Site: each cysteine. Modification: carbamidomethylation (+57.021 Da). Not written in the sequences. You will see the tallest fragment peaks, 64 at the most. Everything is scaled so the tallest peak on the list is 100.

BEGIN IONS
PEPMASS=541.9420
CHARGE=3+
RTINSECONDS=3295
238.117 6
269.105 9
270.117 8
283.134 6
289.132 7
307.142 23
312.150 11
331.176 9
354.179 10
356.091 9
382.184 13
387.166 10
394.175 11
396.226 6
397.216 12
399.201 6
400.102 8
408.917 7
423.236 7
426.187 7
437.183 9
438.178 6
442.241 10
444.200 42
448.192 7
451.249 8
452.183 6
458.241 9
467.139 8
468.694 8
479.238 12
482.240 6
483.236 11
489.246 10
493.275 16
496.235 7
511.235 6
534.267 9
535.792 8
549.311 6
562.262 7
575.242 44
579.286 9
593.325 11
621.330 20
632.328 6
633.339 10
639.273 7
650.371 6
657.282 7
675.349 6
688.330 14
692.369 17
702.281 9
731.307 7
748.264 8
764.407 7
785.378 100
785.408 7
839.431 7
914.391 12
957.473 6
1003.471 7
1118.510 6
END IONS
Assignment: LPQPGQAFPLMHCK, high
Modified residues: only the fixed ones
Molecular formula: C73H114N20O18S2
Calculated monoisotopic mass: 1622.8061 Da
Precursor mass error: -1.2 ppm
Matched intensity: 47%
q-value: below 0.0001
Observed mass: 1622.804 Da
Ions assigned: int(MH) at 269.105 | y2-H2O at 289.132 | y2 at 307.142 | y3-H2O at 426.187 | y3 at 444.200 | int(PLMH) at 479.238 | b5 at 493.275 | y4 at 575.242 | int(PQPGQA) at 579.286 | b6 at 621.330 | int(PLMHC) at 639.273 | b7-NH3 at 675.349 | y5 at 688.330 | b7 at 692.369 | y6 at 785.378 | b8 at 839.431 | y8 at 1003.471

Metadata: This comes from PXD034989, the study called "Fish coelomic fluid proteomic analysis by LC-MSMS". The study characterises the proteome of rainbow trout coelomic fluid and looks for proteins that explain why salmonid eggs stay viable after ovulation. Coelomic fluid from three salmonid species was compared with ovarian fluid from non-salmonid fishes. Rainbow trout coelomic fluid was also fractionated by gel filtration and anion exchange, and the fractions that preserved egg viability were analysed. Protein cleavage by trypsin. Measurements were performed with timsTOF Pro as the instrument.